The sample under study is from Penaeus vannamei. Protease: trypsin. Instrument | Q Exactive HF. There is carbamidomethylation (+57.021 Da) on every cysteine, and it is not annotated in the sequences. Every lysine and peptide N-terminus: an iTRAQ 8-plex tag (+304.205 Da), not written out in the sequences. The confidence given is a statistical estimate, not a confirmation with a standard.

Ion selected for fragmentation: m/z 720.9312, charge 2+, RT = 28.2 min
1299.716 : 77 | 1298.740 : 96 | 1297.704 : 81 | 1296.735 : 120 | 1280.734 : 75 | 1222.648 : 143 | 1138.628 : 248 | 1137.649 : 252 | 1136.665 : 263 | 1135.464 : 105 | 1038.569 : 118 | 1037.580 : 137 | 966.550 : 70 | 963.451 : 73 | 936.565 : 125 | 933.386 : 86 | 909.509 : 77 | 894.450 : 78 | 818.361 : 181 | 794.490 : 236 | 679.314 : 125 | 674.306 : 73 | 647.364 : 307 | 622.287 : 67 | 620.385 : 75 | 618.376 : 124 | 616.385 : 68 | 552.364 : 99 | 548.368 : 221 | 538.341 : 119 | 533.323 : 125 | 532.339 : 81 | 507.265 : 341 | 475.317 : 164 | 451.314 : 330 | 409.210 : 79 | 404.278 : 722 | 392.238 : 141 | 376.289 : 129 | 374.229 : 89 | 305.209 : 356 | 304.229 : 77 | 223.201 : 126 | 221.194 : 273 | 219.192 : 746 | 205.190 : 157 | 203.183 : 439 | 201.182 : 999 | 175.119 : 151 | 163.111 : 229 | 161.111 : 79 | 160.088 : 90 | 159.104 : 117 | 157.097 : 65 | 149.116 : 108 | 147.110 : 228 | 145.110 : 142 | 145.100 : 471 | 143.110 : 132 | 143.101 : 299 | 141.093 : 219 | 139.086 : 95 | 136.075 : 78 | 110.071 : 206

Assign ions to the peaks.
y1 +K (451.31), y2 +T (552.36), y4 +LE (794.49), y5 +N[+0.9840] (909.51), y6 +G (966.55), y7 +A (1037.58), b1 +V (404.28), b2 +A (475.32), b3 +G (532.34), b4 +N[+0.9840] (647.36), a1 (376.29), whole tag (305.21)

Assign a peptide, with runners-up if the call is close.
VAGN[+0.9840]LETK
ID confidence: near certain, 99%

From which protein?
Voltage-dependent anion-selective channel (C7M84_004204, A0A423TL51), residues 53 to 60.

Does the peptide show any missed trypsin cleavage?
No missed sites.

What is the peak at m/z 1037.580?
The peak at m/z 1037.580 is assigned to y7, which represents the last 7 residues (AGNLETK), charge 1+.

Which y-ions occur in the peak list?
y1, y2, y4, y5, y6 and y7.